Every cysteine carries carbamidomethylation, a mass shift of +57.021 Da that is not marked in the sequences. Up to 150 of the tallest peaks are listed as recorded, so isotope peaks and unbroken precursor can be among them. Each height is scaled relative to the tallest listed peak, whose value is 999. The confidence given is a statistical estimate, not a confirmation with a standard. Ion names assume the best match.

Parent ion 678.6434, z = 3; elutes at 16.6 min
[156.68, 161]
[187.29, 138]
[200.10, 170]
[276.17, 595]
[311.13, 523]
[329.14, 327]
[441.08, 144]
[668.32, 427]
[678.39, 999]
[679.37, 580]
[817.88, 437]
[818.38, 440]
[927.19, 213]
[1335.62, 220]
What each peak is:
y2 +TR	276.17
y11	1335.62
y11(2+)	668.32
y14(2+) +PSD	817.88
b3 +(+42.01)-GTQ	329.14
b3-H2O	311.13
int(QA)	200.10
y14(2+) 13C	818.38
Peptide: (+42.01)-GTQAPSDPNYNNDKVDTR (prob. 60%)
Measured neutral mass: 2032.908 Da

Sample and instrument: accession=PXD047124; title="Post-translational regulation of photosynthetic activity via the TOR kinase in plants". The sample originates from Nicotiana benthamiana. Sample conditions: material: leaf; treatment: biotin labelling; extract: streptavidin enrichment of biotinylated proteins. Peptides were generated by digestion with trypsin. MS instrument: Q Exactive | fragmentation: HCD.